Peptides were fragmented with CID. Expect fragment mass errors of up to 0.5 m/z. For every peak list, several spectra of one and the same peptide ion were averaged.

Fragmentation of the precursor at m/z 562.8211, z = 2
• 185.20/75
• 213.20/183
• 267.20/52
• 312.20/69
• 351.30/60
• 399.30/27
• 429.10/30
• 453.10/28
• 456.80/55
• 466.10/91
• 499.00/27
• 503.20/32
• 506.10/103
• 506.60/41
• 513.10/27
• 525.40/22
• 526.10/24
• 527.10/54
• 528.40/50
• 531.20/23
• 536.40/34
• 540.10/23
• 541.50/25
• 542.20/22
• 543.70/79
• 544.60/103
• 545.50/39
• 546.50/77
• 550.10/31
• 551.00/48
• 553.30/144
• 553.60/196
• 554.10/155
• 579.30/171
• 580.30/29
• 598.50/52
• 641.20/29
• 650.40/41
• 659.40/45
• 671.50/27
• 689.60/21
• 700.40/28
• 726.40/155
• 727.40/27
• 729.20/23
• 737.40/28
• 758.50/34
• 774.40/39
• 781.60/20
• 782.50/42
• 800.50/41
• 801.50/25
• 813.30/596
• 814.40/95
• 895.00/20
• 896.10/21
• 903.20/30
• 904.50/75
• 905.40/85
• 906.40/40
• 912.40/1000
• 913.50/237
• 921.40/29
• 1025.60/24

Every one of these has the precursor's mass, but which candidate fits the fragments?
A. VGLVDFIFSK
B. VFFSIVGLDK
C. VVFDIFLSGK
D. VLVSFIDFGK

Option D. Matches among the b and y ions: 3 for A, 3 for B, 4 for C and 16 for D.

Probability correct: 99%
Annotated peaks: [(912.40, "y8"), (813.30, "y7"), (913.50, "y8 isotope"), (553.60, "parent-18^2+"), (213.20, "b2"), (579.30, "y5"), (726.40, "y6"), (814.40, "y7 isotope"), (466.10, "y4"), (546.50, "b5"), (185.20, "a2"), (312.20, "b3"), (351.30, "y3"), (528.40, "b5-18"), (659.40, "b6"), (774.40, "b7"), (921.40, "b8"), (580.30, "y5 isotope"), (727.40, "y6 isotope"), (399.30, "b4"), (1025.60, "y9")]